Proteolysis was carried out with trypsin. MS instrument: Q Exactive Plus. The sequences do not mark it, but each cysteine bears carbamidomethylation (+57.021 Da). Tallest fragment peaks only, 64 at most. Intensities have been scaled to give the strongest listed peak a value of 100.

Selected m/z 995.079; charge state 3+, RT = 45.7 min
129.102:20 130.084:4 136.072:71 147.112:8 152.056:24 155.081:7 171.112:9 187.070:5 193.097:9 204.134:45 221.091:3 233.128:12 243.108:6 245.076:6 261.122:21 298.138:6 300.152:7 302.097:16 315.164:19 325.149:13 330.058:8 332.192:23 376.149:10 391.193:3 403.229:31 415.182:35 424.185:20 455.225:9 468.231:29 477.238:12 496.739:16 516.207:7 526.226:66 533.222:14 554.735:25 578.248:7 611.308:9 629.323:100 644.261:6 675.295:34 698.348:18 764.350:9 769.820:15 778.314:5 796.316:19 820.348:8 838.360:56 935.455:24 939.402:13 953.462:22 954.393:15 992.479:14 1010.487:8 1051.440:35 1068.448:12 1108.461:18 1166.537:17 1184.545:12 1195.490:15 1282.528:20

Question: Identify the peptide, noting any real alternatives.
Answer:
1. LGEDPYYTENGGGQGYSSGPGTS(+79.97)PEAQGK: 0.99

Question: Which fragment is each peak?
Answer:
629.323 → y6
526.226 → y10++
838.360 → b7
204.134 → y2
415.182 → b4
1051.440 → y10
675.295 → b6
403.229 → y4
554.735 → y11++
332.192 → y3
953.462 → y10-H3PO4
261.122 → int. PY
1282.528 → y13
424.185 → int. PYY
129.102 → y1-H2O
796.316 → y7
315.164 → y6++
1108.461 → y11
698.348 → y7-H3PO4
302.097 → int. GED
1195.490 → y12
954.393 → y9
939.402 → b8
1068.448 → b9
477.238 → y10-H3PO4++
233.128 → int. PY-CO
1184.545 → y13-H3PO4
376.149 → int. DPY
193.097 → int. GY-CO
611.308 → y6-H2O
171.112 → b2
1010.487 → y11-H3PO4
820.348 → b7-H2O
147.112 → y1
155.081 → int. GP
300.152 → b3
245.076 → int. ED
298.138 → int. PEA
243.108 → int. GGQ
778.314 → y7-H2O
187.070 → int. GE
130.084 → y1-NH3
221.091 → int. GY

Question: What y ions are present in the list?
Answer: y1, y2, y3, y4, y6, y7, y9, y10, y11, y12 and y13.

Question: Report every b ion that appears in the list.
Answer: b2, b3, b4, b6, b7, b8 and b9.

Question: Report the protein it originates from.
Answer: Hematopoietic progenitor cell antigen CD34 (CD34, P28906), residues 324 to 352.

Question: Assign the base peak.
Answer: You are looking at y6 at m/z 629.323, which corresponds to the last 6 residues (PEAQGK), charge 1+.